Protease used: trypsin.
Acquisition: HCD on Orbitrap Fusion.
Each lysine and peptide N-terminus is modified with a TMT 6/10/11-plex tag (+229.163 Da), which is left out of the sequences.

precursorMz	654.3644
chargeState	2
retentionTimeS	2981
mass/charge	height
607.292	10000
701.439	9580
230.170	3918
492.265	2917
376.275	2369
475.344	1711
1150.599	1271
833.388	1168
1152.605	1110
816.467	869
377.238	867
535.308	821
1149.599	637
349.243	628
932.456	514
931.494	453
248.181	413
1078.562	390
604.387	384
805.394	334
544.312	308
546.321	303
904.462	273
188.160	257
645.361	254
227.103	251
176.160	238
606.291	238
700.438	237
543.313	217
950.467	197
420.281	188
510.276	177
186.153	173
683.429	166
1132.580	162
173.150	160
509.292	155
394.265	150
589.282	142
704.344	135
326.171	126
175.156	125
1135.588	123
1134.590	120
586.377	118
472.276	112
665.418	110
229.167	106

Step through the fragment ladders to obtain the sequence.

The precursor m/z of 654.3644 at charge 2+ translates to a neutral mass of 1306.714 Da.

y series, C-terminal residue first, counted from water plus a proton (19.018):
y1 376.275: +357.257 = K(+229.16)
y2 475.344: +99.069 = V
y3 604.387: +129.043 = E
y4 701.439: +97.052 = P
y5 816.467: +115.028 = D
y6 931.494: +115.027 = D
Whole peptide (MH+) minus the last y ion: 376.23 = F with the terminal +229.16

b series (read from the N-terminus; start 1.007, a proton):
b1 377.238: +376.231 = F with the terminal +229.16
b2 492.265: +115.027 = D
b3 607.292: +115.027 = D
b4 704.344: +97.052 = P
b5 833.388: +129.044 = E
b6 932.456: +99.068 = V
The whole peptide (MH+ - H2O) lies 357.25 above the last b ion, matching K(+229.16)

Peptide match FDDPEVK; calc. mass 1306.717 Da.

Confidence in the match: confident, 99%
Fragment assignments: 607.292: b3, 701.439: y4, 230.170: tag ion, 492.265: b2, 376.275: y1, 475.344: y2, 833.388: b5, 816.467: y5, 377.238: b1, 349.243: a1, 932.456: b6, 931.494: y6, 604.387: y3, 805.394: a5, 904.462: a6, 645.361: parent-H2O²⁺, 227.103: PE internal, 683.429: y4-H2O, 589.282: b3-H2O, 704.344: b4, 326.171: PEV internal, 586.377: y3-H2O